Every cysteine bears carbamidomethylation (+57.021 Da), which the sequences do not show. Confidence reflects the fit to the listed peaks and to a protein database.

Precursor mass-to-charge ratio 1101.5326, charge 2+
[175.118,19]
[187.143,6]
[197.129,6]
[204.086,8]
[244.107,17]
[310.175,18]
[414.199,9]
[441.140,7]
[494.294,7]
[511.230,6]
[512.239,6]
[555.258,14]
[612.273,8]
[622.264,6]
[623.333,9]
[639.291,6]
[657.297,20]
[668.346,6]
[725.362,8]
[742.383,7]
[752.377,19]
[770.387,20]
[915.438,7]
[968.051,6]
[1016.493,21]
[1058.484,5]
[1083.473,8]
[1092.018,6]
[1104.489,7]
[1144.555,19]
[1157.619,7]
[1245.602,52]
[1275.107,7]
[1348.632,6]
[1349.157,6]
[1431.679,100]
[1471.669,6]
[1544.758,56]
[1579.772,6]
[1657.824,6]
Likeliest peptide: GWGDQLIWTQTYEEALYK isolated at M+1
Confidence: 90%
Lower-ranked matches: none
Formula: C103H145N23O31
Calculated monoisotopic mass: 2200.0477 Da
Intensity explained: 71%
Cleavages seen: 12 of 17
Peak annotations: b2 244.107; y2 310.175; GDQL internal 414.199; y4 494.294; y5 623.333; b6-18 639.291; b6 657.297; a7 742.383; y6 752.377; b7 770.387; y7 915.438; y8 1016.493; prec-18^2+ 1092.018; y9 1144.555; y10 1245.602; y11 1431.679; y12 1544.758; y13 1657.824

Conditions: The origin of the sample is Homo sapiens. The study asks how the preservation method of human colon mucosal biopsies affects quantitative proteome results. Biopsies from two healthy participants were snap frozen, stored in RNAlater, or formalin-fixed and paraffin-embedded either immediately or after 30 min at room temperature. Three biopsies per method and participant were analysed by label-free proteomics. The sample: material: colon mucosal biopsy (sigmoid colon); clinical group: healthy; treatment: snap frozen; time: 0 min before stabilization; method: label-free nanoLC-MS/MS, Q Exactive Plus, positive HCD. Digestion was done with trypsin. Note that fragmentation was by HCD.